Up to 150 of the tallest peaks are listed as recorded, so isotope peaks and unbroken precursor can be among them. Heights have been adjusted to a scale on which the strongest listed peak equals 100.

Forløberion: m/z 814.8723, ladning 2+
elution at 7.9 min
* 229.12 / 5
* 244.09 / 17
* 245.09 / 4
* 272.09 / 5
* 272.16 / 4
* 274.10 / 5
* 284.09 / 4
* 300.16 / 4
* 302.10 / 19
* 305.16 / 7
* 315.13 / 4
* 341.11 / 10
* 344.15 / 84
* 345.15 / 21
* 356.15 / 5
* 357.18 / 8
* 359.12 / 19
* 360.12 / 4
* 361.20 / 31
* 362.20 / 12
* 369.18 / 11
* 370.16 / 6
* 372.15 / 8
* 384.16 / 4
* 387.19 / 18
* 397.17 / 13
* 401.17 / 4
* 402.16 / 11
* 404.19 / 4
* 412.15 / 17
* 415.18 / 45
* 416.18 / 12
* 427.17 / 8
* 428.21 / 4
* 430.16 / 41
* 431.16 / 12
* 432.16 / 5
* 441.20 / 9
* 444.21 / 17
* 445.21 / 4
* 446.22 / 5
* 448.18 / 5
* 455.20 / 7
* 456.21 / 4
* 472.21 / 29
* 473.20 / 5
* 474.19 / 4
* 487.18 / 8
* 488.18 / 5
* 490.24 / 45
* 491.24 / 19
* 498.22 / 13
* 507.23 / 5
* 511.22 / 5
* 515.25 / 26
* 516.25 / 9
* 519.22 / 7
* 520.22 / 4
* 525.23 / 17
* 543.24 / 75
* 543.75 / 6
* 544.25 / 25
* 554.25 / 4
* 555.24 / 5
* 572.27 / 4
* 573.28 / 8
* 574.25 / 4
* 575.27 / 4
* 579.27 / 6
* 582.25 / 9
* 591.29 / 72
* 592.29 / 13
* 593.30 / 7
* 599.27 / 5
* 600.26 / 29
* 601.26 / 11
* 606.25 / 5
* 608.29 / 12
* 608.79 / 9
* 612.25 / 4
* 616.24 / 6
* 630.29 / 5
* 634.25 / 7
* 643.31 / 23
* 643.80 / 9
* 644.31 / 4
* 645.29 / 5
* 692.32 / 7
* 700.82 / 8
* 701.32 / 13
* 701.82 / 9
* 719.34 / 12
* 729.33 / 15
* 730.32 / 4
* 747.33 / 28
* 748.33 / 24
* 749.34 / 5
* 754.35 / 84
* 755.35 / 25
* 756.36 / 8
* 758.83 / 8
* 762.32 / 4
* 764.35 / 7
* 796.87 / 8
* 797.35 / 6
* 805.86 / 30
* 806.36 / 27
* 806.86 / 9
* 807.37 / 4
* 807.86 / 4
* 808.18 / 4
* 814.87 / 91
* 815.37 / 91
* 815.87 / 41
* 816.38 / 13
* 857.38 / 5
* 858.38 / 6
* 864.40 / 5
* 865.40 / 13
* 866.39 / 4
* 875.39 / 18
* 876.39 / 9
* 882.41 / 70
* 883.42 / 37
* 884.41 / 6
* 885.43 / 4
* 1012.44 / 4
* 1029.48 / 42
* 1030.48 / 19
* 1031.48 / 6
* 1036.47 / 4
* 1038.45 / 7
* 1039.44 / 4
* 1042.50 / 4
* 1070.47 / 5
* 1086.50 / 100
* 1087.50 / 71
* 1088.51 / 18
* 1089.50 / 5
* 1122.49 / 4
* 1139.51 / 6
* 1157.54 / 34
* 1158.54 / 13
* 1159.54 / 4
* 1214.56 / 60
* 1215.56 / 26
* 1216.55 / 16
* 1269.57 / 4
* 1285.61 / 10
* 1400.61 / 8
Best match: LDDAGAGFQYTEWR (confident, 98%)
PTMs: none; Formula: C73H101N19O24; Explained intensity: 79%; Bonds covered: 11 of 13; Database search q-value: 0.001; From protein: Uncharacterized protein (CHGG_08078, Q2GVC6); Protein positions: 116-129; Taxon: Chaetomium globosum
Assignments: 1086.50 y8, 814.87 parent^2, 815.37 parent^2 isotope, 344.15 b3, 754.35 y5, 543.24 b6, 591.29 y4, 1087.50 y8 isotope, 882.41 y6, 1214.56 y10, 415.18 b4, 490.24 y3, 1029.48 y7, 815.87 parent^2 2nd isotope, 883.42 y6 isotope, 1157.54 y9, 361.20 y2, 805.86 parent-H2O^2, 600.26 b7, 472.21 b5, 747.33 b8, 806.36 parent-H2O^2 isotope, 515.25 y7^2, 1215.56 y10 isotope, 544.25 b6 isotope, 755.35 y5 isotope, 748.33 b8 isotope, 643.31 y11^2, 345.15 b3 isotope, 359.12 int DDAG, 1030.48 y7 isotope, 491.24 y3 isotope, 875.39 b9, 387.19 a4, 1088.51 y8 2nd isotope, 525.23 b6-H2O, 244.09 int DAG, 444.21 a5, 729.33 b8-H2O, 1158.54 y9 isotope, 592.29 y4 isotope, 865.40 y6-NH3, 816.38 parent^2 3rd isotope, 397.17 b4-H2O, 701.32 y12^2 isotope, 362.20 y2 isotope, 416.18 b4 isotope, 719.34 a8, 601.26 b7 isotope, 1285.61 y11, 643.80 y11^2 isotope, 876.39 b9 isotope, 701.82 y12^2 2nd isotope, 582.25 b7-H2O, 806.86 parent-H2O^2 2nd isotope, 573.28 y4-H2O, 700.82 y12^2, 1400.61 y12, 692.32 y12-NH3^2, 1038.45 b10, 543.75 y8^2, 1031.48 y7 2nd isotope, 858.38 b9-NH3, 579.27 y9^2, 1139.51 b11, 749.34 b8 2nd isotope, 473.20 b5 isotope, 599.27 y10-NH3^2, 229.12 b2, 857.38 b9-H2O, 864.40 y6-H2O, 404.19 int AGFQ, 315.13 int DAGA, 1122.49 b11-NH3, 572.27 a7, 1012.44 y7-NH3, 245.09 int DAG isotope, 644.31 y11^2 2nd isotope, 1159.54 y9 2nd isotope

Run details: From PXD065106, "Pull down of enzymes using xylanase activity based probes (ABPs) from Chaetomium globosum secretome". Source species: Chaetomium globosum. Protein cleavage by trypsin. The peptides were measured on timsTOF HT.